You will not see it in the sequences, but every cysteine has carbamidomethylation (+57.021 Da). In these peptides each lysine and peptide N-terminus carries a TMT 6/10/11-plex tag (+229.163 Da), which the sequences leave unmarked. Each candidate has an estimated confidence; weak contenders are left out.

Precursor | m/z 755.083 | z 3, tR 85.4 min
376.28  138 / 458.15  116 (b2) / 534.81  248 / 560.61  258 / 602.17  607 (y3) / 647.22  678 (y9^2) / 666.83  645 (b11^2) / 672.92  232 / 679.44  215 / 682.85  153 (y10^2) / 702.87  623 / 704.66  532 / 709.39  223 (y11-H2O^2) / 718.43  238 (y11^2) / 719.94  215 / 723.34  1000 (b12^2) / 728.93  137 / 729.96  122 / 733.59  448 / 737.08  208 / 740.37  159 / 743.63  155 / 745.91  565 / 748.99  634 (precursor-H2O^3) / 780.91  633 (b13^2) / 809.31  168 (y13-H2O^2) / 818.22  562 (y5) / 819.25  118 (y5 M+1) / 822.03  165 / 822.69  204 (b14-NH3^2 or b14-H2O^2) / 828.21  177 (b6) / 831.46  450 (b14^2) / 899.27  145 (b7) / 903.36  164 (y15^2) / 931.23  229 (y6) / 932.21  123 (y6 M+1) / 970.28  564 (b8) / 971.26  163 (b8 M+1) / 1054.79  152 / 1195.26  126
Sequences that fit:
* IDGIAEAAPQHLDTPEK | 0.99
PTMs: only the fixed ones
Monoisotopic mass: 2262.2262 Da
Intensity explained: 63%
Bond coverage: 8 of 16
Protein match: Pseudouridylate synthase RPUSD2 (Rpusd2, Q149F1)
Location: 477-493
Residues whose order the peaks leave open: I1-D2, G3-E6, P9-H11, P15-K17

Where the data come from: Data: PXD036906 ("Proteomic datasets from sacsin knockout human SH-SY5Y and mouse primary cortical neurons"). The biological material was derived from Mus musculus. Proteins were digested with trypsin. The experiment used CID for fragmentation. The fragment scans are low resolution (about ±0.5 m/z).